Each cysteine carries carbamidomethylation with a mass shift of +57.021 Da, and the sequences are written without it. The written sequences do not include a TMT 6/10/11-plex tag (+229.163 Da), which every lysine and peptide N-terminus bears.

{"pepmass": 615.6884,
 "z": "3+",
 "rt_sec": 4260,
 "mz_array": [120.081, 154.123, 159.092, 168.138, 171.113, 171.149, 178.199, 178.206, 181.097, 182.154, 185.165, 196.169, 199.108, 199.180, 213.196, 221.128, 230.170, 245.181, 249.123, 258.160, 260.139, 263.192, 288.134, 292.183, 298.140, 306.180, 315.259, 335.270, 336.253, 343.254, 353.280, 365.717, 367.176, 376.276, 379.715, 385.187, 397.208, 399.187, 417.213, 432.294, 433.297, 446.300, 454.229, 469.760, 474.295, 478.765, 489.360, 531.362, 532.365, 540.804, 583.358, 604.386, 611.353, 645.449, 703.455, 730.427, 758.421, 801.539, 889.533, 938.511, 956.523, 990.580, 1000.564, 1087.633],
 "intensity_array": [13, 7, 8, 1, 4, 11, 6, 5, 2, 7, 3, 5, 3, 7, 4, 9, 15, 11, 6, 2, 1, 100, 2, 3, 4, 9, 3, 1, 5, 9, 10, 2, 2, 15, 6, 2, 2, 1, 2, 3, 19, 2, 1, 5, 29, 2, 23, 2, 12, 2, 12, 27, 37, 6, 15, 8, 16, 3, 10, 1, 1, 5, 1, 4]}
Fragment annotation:
imm(F)	120.081
imm(W)	159.092
int(PT-CO)	171.113
int(PT-H2O)	181.097
int(PT)	199.108
whole tag	230.170
y2++	245.181
int(TW-CO)	260.139
int(TW)	288.134
b3++	306.180
a1	315.259
b1	343.254
int(PTW-H2O)	367.176
y1	376.276
b4++	379.715
int(PTW)	385.187
a2	446.300
b6-H2O++	469.760
b2	474.295
b6++	478.765
y2	489.360
a3	583.358
y3	604.386
b3	611.353
y4	703.455
a4	730.427
b4	758.421
y5	889.533
b6-H2O	938.511
b6	956.523
y6	990.580
y7	1087.633
Sequences that fit:
* IMHFPTWVDLK: secure, 99%
Modifications: only the fixed ones | Formula: C83[13C]8H139N17[15N]2O19S | Precursor mass error: +0.5 ppm | Explained intensity: 54% | Backbone bonds with an ion: 10 of 10 | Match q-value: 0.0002 | From protein: ATP-dependent RNA helicase DDX1 (Ddx1, Q91VR5) | Position in protein: 422-432 | Taxon: Mus musculus | Measured neutral mass: 1844.043 Da | Order taken from the database: none

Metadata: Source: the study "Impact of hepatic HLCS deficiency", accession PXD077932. Sampled organism(s): Mus musculus. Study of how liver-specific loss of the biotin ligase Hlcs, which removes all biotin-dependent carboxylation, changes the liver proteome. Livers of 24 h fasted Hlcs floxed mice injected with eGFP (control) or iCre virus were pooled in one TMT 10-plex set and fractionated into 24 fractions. Conditions of this sample: run type: fraction series; material: liver; genotype: Hlcs floxed; time: 24 h fasted; tmt mix: eGFP-injected control and iCre-injected Hlcs liver knockout; fraction: 24. Protein cleavage by trypsin. How were the spectra acquired? On Orbitrap Fusion Lumos, using HCD.